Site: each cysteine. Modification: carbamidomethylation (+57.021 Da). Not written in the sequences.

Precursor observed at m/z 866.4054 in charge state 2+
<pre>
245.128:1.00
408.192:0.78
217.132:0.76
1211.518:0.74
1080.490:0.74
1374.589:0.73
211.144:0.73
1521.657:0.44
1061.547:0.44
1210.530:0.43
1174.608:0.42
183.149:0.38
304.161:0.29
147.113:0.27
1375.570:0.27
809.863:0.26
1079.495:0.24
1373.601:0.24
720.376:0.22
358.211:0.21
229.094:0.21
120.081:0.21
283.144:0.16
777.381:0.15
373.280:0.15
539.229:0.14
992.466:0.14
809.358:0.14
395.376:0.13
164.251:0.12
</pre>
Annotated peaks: y1 = 147.113 | y3 = 373.280 | y6 = 777.381 | y9 = 1080.490 | y10 = 1211.518 | y11 = 1374.589 | y12 = 1521.657 | y13^2 = 809.863 | b2 = 211.144 | b3 = 358.211 | a2 = 183.149 | int PF-28 = 217.132 | int PF = 245.128 | int PFY = 408.192 | int PFYM = 539.229 | imm(F) = 120.081
Proposed sequence: IPFYMSTDCEN(deam)LLK (98%)
Formula: C77H118N16O25S2 | Calculated mass: 1730.7895 Da | Precursor error: +3.9 ppm | Matched intensity: 69% | Cleavages seen: 8 of 13 | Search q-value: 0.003 | Precursor neutral mass: 1730.796 Da

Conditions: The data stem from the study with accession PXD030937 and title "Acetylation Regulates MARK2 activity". The sample was sourced from Homo sapiens. Digestion protease: trypsin. Note that the data were acquired on Q Exactive HF with HCD fragmentation.